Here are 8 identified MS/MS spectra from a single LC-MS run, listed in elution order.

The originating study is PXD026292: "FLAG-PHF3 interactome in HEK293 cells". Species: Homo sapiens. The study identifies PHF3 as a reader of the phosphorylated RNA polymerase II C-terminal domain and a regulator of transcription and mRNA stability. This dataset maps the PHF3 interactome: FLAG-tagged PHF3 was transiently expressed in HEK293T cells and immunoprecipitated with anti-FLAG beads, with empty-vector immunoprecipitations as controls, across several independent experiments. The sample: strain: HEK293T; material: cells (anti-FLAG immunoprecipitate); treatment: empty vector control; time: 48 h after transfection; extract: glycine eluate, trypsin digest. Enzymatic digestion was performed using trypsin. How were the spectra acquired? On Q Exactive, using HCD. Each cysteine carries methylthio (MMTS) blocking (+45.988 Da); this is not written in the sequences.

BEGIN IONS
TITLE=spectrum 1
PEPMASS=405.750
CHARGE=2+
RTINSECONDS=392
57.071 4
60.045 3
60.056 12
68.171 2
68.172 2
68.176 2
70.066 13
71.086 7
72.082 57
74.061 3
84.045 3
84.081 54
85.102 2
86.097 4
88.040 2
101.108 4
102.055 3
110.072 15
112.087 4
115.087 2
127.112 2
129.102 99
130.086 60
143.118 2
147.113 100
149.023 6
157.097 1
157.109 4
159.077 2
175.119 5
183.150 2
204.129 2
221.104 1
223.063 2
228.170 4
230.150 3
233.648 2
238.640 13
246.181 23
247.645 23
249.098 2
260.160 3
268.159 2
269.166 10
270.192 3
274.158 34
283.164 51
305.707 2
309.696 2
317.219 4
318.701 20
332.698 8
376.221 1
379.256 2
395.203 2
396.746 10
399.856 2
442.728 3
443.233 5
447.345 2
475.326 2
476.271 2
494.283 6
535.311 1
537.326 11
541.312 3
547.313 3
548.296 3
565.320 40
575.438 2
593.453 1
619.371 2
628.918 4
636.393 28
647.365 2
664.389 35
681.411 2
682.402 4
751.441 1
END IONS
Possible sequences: {"RIHSAVK": "90%"}
Protein: Large ribosomal subunit protein mL62 (MRPL58, Q14197) | Residues: 192-198 | Observed mass: 809.485 Da
Annotated peaks: 60.045 = Imm-S | 72.082 = Imm-V | 84.081 = Imm-K-NH3 | 86.097 = Imm-L/I | 101.108 = Imm-K | 110.072 = Imm-H | 112.087 = Imm-R-NH3 | 129.102 = y1-H2O | 130.086 = y1-NH3 | 147.113 = y1 | 159.077 = int. SA | 228.170 = y2-H2O | 238.640 = b4-H2O 2+ | 246.181 = y2 | 247.645 = b4 2+ | 270.192 = b2 | 274.158 = b5-H2O 2+ | 283.164 = b5 2+ | 317.219 = y3 | 332.698 = b6 2+ | 379.256 = a3 | 395.203 = int. HSAV | 396.746 = precursor-H2O 2+ | 476.271 = b4-H2O | 494.283 = b4 | 537.326 = a5 | 541.312 = y5 | 547.313 = b5-H2O | 548.296 = b5-NH3 | 565.320 = b5 | 636.393 = a6 | 647.365 = b6-NH3 | 664.389 = b6

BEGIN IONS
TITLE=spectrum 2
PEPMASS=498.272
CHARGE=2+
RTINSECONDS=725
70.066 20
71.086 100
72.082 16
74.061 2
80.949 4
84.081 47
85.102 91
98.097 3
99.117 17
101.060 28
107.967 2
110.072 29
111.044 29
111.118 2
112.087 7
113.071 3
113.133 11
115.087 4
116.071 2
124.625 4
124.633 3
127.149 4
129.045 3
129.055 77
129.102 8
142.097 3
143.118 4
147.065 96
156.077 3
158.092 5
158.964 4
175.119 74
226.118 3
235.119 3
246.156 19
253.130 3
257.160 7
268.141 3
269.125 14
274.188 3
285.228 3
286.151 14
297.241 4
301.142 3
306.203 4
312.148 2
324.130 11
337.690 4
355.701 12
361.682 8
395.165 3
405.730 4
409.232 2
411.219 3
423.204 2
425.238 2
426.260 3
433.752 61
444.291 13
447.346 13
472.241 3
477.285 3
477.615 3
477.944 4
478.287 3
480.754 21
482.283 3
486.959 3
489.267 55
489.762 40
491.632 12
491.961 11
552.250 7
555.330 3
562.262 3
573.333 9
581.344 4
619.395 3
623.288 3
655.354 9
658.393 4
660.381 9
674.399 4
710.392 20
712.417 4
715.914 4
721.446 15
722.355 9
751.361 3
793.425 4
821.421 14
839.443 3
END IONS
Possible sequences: {"ERHEAVVR": "99%"}
Protein: Ensconsin (MAP7, Q14244) | Residues: 137-144 | Observed mass: 994.529 Da
Annotated peaks: 72.082 = Imm-V | 110.072 = Imm-H | 112.087 = Imm-R-NH3 | 158.092 = y1-NH3 | 175.119 = y1 | 257.160 = y2-NH3 | 268.141 = b2-H2O | 269.125 = b2-NH3 | 274.188 = y2 | 286.151 = b2 | 312.148 = b5 2+ | 355.701 = y6 2+ | 361.682 = b6 2+ | 411.219 = b7 2+ | 423.204 = b3 | 425.238 = y7-NH3 2+ | 433.752 = y7 2+ | 444.291 = y4 | 489.267 = precursor-H2O 2+ | 489.762 = precursor-NH3 2+ | 552.250 = b4 | 555.330 = y5-H2O | 573.333 = y5 | 623.288 = b5 | 710.392 = y6 | 722.355 = b6 | 793.425 = a7 | 821.421 = b7

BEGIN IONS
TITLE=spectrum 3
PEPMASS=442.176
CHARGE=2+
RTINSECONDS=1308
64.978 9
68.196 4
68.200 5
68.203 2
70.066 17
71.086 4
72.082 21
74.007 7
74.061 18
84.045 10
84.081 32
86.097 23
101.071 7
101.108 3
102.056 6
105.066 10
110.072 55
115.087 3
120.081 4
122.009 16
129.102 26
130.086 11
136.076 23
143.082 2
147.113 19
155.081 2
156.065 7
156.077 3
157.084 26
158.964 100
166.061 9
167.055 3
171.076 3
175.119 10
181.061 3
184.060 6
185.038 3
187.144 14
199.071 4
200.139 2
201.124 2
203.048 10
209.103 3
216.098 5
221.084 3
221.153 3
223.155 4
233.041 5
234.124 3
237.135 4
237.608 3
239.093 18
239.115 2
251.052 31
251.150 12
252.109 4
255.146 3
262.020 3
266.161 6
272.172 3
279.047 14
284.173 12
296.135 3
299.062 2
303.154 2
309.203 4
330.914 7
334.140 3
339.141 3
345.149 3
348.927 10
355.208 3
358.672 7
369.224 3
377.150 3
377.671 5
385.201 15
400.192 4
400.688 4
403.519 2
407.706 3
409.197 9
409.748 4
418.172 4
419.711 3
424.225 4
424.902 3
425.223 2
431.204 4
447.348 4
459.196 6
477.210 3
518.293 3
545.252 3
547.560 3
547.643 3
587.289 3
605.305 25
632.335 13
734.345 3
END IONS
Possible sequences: {"CEYSAHK": "95%"}
Protein: Adipose-secreted signaling protein (ADISSP, Q9GZN8) | Residues: 106-112 | Observed mass: 882.337 Da
Annotated peaks: 84.045 = Imm-E-H2O | 84.081 = Imm-K-NH3 | 101.108 = Imm-K | 102.056 = Imm-E | 110.072 = Imm-H | 122.009 = a1 | 129.102 = y1-H2O | 130.086 = y1-NH3 | 136.076 = Imm-Y | 147.113 = y1 | 251.052 = a2 | 266.161 = y2-H2O | 279.047 = b2 | 284.173 = y2 | 296.135 = int. SAH | 303.154 = y5 2+ | 355.208 = y3 | 358.672 = y6-H2O 2+ | 424.225 = y4-H2O | 459.196 = int. YSAH | 587.289 = y5-H2O | 605.305 = y5 | 734.345 = y6

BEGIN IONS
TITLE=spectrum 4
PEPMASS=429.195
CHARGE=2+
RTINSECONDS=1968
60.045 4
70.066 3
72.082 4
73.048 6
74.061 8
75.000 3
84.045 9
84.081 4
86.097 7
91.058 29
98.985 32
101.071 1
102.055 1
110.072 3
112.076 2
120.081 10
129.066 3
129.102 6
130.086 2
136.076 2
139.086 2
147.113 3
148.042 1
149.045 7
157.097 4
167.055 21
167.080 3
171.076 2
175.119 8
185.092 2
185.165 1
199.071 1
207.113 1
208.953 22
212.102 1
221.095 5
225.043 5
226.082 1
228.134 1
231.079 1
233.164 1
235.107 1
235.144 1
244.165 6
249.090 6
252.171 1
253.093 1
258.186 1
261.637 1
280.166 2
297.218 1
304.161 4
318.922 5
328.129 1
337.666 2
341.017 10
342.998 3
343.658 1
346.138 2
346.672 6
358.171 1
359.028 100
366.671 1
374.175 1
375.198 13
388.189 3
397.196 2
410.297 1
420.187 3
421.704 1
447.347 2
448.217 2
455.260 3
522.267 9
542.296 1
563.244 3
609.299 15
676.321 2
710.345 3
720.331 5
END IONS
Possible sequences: {"M[Oxidation]TSFAER": "99%"}
Observed mass: 856.375 Da
Annotated peaks: 60.045 = Imm-S | 74.061 = Imm-T | 84.045 = Imm-E-H2O | 102.055 = Imm-E | 120.081 = Imm-F | 175.119 = y1 | 185.092 = b2-CH4SO | 221.095 = a2 | 231.079 = b2-H2O | 249.090 = b2 | 261.637 = y4 2+ | 304.161 = y2 | 346.672 = y6-H2O 2+ | 358.171 = y3-NH3 | 375.198 = y3 | 397.196 = precursor-CH4SO 2+ | 420.187 = precursor-H2O 2+ | 522.267 = y4 | 609.299 = y5 | 710.345 = y6

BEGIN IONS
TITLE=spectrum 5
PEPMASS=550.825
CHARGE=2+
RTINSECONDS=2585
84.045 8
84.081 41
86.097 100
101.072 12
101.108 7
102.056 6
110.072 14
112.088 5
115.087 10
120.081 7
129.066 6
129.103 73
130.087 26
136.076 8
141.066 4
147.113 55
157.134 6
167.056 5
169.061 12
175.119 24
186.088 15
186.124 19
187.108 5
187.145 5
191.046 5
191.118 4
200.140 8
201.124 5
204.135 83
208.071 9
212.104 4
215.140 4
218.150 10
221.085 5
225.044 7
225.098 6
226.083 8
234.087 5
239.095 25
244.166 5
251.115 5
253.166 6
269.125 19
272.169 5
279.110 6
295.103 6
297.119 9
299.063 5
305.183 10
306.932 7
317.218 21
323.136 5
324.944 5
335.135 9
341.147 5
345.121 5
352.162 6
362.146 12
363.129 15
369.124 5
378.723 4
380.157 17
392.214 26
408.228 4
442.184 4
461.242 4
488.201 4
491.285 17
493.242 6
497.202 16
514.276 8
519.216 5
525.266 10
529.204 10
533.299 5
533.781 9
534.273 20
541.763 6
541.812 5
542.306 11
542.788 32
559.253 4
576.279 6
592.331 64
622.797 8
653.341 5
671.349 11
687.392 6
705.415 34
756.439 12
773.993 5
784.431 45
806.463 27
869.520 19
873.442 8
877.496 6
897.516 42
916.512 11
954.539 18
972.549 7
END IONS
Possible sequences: {"LREQGSLLGK": "90%"}
Protein: Multifunctional protein CAD (CAD, P27708) | Residues: 128-137 | Observed mass: 1099.635 Da
Annotated peaks: 84.045 = Imm-E-H2O | 84.081 = Imm-K-NH3 | 86.097 = Imm-L/I | 101.072 = Imm-Q | 101.108 = Imm-K | 102.056 = Imm-E | 112.088 = Imm-R-NH3 | 129.103 = y1-H2O | 130.087 = y1-NH3 | 147.113 = y1 | 186.124 = y2-H2O | 187.108 = y2-NH3 | 204.135 = y2 | 253.166 = b2-NH3 | 317.218 = y3 | 653.341 = b6-H2O | 671.349 = b6 | 756.439 = a7 | 784.431 = b7 | 869.520 = a8 | 897.516 = b8 | 954.539 = b9

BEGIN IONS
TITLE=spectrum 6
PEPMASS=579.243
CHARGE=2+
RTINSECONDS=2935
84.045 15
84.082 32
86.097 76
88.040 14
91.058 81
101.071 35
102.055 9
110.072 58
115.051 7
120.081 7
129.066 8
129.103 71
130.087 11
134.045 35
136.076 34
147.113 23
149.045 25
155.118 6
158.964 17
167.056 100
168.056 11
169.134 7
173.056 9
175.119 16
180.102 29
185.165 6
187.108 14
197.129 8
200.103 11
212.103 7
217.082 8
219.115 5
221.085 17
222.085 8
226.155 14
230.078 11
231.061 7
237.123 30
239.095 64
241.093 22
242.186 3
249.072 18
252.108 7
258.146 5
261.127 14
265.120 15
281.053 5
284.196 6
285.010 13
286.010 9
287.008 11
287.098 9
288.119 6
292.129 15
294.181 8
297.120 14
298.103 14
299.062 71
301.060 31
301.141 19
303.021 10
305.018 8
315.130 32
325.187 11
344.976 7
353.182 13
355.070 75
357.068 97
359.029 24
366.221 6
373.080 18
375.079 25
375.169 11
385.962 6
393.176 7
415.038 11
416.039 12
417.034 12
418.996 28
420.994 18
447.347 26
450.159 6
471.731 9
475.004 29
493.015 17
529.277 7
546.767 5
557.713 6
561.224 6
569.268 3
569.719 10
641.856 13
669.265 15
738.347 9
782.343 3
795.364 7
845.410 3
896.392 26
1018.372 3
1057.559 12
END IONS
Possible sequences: {"KLADM[Oxidation]YGGGDD": "90%"}
Protein: Cadherin-2 (CDH2, P19022) | Residues: 896-906 | Observed mass: 1156.471 Da
Annotated peaks: 84.082 = Imm-K-NH3 | 86.097 = Imm-L/I | 88.040 = Imm-D | 134.045 = y1 | 136.076 = Imm-Y | 231.061 = y2-H2O | 242.186 = b2 | 249.072 = y2 | 738.347 = b6 | 795.364 = b7 | 845.410 = b9-CH4SO

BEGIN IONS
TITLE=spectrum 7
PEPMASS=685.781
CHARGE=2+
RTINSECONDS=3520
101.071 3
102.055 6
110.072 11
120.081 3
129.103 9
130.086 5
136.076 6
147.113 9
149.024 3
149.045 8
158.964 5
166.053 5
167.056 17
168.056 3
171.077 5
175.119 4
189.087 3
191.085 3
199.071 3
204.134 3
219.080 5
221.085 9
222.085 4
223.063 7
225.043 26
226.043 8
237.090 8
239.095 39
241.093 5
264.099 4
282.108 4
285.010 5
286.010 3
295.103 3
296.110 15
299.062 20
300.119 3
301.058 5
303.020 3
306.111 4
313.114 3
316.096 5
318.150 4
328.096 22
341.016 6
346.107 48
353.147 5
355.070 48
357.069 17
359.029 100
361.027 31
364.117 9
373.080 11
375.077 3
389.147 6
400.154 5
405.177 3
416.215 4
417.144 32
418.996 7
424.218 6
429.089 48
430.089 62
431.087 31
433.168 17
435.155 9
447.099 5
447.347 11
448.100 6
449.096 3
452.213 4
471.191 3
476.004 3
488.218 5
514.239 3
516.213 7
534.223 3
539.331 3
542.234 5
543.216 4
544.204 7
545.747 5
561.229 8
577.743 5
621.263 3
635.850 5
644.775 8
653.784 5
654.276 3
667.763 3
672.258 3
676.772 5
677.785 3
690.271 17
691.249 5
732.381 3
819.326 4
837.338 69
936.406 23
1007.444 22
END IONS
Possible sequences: {"ESM[Oxidation]AVFEQHCK": "99%"}
Protein: Mitogen-activated protein kinase kinase kinase 7 (MAP3K7, O43318) | Residues: 518-528 | Observed mass: 1369.547 Da
Annotated peaks: 101.071 = Imm-Q | 102.055 = a1 | 110.072 = Imm-H | 120.081 = Imm-F | 129.103 = y1-H2O | 130.086 = y1-NH3 | 147.113 = y1 | 189.087 = a2 | 199.071 = b2-H2O | 296.110 = y2 | 300.119 = b3-CH4SO | 306.111 = int. SM[Oxidation]A | 318.150 = int. M[Oxidation]AV | 346.107 = b3-H2O | 364.117 = b3 | 405.177 = int. FEQ | 417.144 = b4-H2O | 433.168 = y3 | 435.155 = b4 | 516.213 = b5-H2O | 534.223 = b5 | 542.234 = int. FEQH | 543.216 = y4-H2O | 544.204 = y4-NH3 | 545.747 = y9-CH4SO 2+ | 561.229 = y4 | 577.743 = y9 2+ | 621.263 = y10 2+ | 653.784 = precursor-CH4SO 2+ | 672.258 = y5-H2O | 676.772 = precursor-H2O 2+ | 690.271 = y5 | 819.326 = y6-H2O | 837.338 = y6 | 936.406 = y7 | 1007.444 = y8

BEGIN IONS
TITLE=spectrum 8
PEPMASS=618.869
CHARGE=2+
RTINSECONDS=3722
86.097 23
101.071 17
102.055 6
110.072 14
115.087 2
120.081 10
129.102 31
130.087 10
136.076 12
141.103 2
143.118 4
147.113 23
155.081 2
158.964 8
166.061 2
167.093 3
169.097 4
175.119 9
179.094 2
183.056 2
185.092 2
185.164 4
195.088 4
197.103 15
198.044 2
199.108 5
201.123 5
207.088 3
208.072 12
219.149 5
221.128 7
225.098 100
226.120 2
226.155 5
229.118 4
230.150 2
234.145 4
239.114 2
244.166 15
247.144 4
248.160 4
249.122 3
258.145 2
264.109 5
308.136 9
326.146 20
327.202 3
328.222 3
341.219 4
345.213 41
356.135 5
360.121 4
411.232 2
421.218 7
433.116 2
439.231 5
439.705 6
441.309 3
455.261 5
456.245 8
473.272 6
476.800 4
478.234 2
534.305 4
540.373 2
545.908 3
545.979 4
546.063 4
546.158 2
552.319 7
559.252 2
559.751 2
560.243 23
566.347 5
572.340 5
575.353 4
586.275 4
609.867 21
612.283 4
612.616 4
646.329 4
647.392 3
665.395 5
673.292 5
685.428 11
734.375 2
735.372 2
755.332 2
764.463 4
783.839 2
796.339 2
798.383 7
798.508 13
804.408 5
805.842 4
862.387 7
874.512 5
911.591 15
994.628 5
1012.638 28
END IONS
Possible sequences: {"SHTILLVQPTK": "99%"}
Protein: Enhancer of rudimentary homolog (ERH, P84090) | Residues: 2-12 | Observed mass: 1235.723 Da
Annotated peaks: 86.097 = Imm-L/I | 101.071 = Imm-Q | 110.072 = Imm-H | 129.102 = y1-H2O | 130.087 = y1-NH3 | 147.113 = y1 | 197.103 = a2 | 199.108 = int. PT | 207.088 = b2-H2O | 225.098 = b2 | 226.120 = int. QP | 230.150 = y2-H2O | 239.114 = int. HT | 248.160 = y2 | 308.136 = b3-H2O | 326.146 = b3 | 327.202 = y3-H2O | 328.222 = int. TIL | 341.219 = int. LVQ | 345.213 = y3 | 411.232 = a4 | 421.218 = b4-H2O | 439.231 = b4 | 441.309 = int. TILL | 455.261 = y4-H2O | 456.245 = y4-NH3 | 473.272 = y4 | 534.305 = b5-H2O | 552.319 = b5 | 566.347 = y10-H2O 2+ | 572.340 = y5 | 575.353 = y10 2+ | 609.867 = precursor-H2O 2+ | 647.392 = b6-H2O | 665.395 = b6 | 685.428 = y6 | 764.463 = b7 | 798.508 = y7 | 874.512 = b8-H2O | 911.591 = y8 | 994.628 = y9-H2O | 1012.638 = y9